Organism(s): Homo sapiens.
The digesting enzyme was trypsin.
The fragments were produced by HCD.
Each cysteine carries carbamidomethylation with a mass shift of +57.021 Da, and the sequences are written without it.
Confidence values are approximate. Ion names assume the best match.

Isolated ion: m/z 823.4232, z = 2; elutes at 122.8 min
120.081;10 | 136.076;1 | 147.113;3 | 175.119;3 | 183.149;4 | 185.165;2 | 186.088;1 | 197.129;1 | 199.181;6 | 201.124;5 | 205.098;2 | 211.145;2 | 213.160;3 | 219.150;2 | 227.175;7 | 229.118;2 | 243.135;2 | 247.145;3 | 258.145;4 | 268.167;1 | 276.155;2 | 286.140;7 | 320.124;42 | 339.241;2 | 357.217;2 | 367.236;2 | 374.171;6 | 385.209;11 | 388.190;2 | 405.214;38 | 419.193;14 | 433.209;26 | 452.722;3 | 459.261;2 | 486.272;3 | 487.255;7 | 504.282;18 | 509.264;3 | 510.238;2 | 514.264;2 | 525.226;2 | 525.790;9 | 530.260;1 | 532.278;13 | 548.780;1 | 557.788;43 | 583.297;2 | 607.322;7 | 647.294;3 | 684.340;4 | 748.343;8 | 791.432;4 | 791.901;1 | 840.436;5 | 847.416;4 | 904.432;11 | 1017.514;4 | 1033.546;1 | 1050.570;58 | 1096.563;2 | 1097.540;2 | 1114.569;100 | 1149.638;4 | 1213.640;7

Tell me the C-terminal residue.
R, that is, arginine.

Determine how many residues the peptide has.
It has 15 residues.

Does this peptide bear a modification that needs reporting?
Yes. Reportable: oxidation on M12.

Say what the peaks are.
y1 at 175.119, y4 at 510.238, y5 at 647.294, y6 at 748.343, y7 at 847.416, y8 at 904.432, y8^2 at 452.722, y9 at 1017.514, y9^2 at 509.264, y10 at 1114.569, y10^2 at 557.788, y11 at 1213.640, y11^2 at 607.322, b2 at 205.098, b3 at 320.124, b4 at 433.209, b5 at 532.278, y5-64 at 583.297, y6-64 at 684.340, y8-64 at 840.436, y10-64 at 1050.570, y10-18 at 1096.563, y10-17 at 1097.540, y10-64^2 at 525.790, y10-18^2 at 548.780, y11-64 at 1149.638, b5-18 at 514.264, a4 at 405.214, a5 at 504.282, internal PL-28 at 183.149, internal IV-28 at 185.165, internal VP at 197.129, internal VT at 201.124, internal PL at 211.145, internal IV at 213.160, internal DI at 229.118, internal GVT at 258.145, internal PLG at 268.167, internal GDI at 286.140, internal VPLG at 367.236, internal GDIV at 385.209, Imm-F at 120.081

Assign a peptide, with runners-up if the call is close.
{"FGDIVPLGVTHM(+15.99)TSR": 0.99}

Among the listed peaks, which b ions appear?
b2, b3, b4 and b5.

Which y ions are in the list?
y1, y4, y5, y6, y7, y8, y9, y10 and y11.

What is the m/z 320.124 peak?
For m/z 320.124, the assignment is b3: the first 3 residues (FGD), charge 1+.